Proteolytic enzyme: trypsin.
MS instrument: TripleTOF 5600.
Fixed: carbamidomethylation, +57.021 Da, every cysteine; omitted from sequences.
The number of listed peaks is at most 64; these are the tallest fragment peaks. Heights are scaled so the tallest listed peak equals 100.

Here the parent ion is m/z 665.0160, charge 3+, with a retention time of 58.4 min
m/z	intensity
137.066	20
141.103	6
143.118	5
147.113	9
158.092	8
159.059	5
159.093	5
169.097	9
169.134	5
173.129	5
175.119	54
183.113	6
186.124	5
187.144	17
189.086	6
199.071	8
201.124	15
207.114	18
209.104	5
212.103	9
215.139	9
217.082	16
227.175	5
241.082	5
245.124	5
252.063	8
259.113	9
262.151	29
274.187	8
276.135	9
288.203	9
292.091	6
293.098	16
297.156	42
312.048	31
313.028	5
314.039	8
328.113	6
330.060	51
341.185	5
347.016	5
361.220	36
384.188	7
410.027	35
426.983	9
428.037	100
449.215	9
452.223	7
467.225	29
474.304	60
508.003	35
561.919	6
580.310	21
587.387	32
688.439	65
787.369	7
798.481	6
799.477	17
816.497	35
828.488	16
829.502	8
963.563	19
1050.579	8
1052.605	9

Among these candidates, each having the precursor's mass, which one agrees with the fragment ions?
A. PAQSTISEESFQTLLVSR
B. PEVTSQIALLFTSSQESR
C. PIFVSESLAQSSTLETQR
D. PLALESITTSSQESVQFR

PAQSTISEESFQTLLVSR, choice A. Matching b and y ions: 11 for A, 3 for B, 1 for C and 1 for D.

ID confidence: 0.99
Assignments:
- 175.119: y1
- 262.151: y2
- 361.220: y3
- 474.304: y4
- 587.387: y5
- 688.439: y6
- 816.497: y7
- 963.563: y8
- 169.097: b2
- 297.156: b3
- 384.188: b4
- 158.092: y1-NH3
- 245.124: y2-NH3
- 798.481: y7-H2O
- 467.225: b5-H2O
- 580.310: b6-H2O
- 141.103: a2
- 173.129: int IS-CO
- 183.113: int IS-H2O
- 187.144: int TI-CO
- 189.086: int ST
- 199.071: int SE-H2O
- 201.124: int IS
- 215.139: int TI
- 217.082: int SE
- 227.175: int LL
- 276.135: int FQ